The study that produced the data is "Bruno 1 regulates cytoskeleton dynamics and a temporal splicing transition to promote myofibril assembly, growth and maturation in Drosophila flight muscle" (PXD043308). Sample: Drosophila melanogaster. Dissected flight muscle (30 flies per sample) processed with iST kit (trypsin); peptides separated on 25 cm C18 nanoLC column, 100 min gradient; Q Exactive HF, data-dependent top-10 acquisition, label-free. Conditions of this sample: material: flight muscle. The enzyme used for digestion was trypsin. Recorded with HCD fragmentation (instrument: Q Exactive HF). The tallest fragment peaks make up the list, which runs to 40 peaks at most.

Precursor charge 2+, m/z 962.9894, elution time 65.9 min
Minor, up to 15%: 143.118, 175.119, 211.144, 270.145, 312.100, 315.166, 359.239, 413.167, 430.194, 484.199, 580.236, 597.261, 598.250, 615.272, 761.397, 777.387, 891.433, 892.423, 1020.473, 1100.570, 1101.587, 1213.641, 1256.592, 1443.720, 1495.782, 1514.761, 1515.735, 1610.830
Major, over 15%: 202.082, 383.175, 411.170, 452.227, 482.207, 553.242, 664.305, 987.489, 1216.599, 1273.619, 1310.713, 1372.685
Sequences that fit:
  SNIDGQPLIPESWEAIR	very high, 99%
Formula: C85H133N23O28
Calculated monoisotopic mass: 1923.9690 Da
Mass error: -2.5 ppm
Source protein: Titin (sls, Q9I7U4)
Location: 2584-2600
Organism: Drosophila melanogaster
Measured neutral mass: 1923.964 Da
Ion assignments:
1310.713 → y11
987.489 → y8
202.082 → b2
1100.570 → y9
761.397 → y6
315.166 → b3
175.119 → y1
1495.782 → y13
615.272 → b6
430.194 → b4
598.250 → b6-NH3
413.167 → b4-NH3
359.239 → y3
1610.830 → y14
1213.641 → y10
597.261 → b6-H2O